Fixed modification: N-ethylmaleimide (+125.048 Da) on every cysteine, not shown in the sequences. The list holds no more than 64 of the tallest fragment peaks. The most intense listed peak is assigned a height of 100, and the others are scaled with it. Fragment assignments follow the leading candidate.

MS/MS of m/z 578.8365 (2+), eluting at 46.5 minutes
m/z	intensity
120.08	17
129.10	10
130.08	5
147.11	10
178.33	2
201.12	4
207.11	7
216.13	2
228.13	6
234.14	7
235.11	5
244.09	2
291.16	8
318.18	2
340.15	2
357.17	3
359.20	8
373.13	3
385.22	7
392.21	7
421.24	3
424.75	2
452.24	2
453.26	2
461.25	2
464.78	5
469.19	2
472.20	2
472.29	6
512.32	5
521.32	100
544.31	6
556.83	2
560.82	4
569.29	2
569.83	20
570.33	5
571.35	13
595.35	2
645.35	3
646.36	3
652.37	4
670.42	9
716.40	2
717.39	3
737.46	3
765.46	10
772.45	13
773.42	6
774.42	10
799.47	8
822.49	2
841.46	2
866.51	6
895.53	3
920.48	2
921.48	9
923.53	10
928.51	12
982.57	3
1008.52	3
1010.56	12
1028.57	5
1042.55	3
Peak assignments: y(1) = 147.11 | y(2) = 234.14 | y(3) = 291.16 | y(4) = 392.21 | y(8) = 772.45 | y(9)²⁺ = 464.78 | y(10)²⁺ = 521.32 | b(3) = 385.22 | b(5) = 595.35 | b(6) = 652.37 | b(7) = 765.46 | b(8) = 866.51 | b(9) = 923.53 | b(10) = 1010.56 | y(1)-H2O = 129.10 | y(1)-NH3 = 130.08 | y(2)-H2O = 216.13 | y(6)-H2O = 544.31 | y(10)-H2O²⁺ = 512.32 | b(6)-NH3²⁺ = 318.18 | b(8)-H2O²⁺ = 424.75 | b(9)-H2O²⁺ = 453.26 | a(2) = 201.12 | a(7) = 737.46 | a(9) = 895.53 | a(10) = 982.57 | precursor-H2O²⁺ = 569.83 | precursor-NH3²⁺ = 570.33
Candidate sequences:
  DLRPLGLTGSK, 99%
Elemental formula: C50H89N15O16; Termini: one end was not made by the enzyme

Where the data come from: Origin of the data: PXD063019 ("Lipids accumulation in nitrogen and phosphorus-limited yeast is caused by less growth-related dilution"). Species in the dataset: Yarrowia lipolytica and Rhodotorula toruloides. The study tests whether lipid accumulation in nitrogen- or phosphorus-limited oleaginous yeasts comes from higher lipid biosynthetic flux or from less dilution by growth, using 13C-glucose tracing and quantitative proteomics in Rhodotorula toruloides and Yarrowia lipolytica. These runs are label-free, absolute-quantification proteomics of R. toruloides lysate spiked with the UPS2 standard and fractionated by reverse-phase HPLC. Sample details: strain: IFO0880; material: cells; method: label-free data-dependent acquisition, Orbitrap Fusion Lumos. Cleaved with trypsin. Precursors were fragmented using HCD.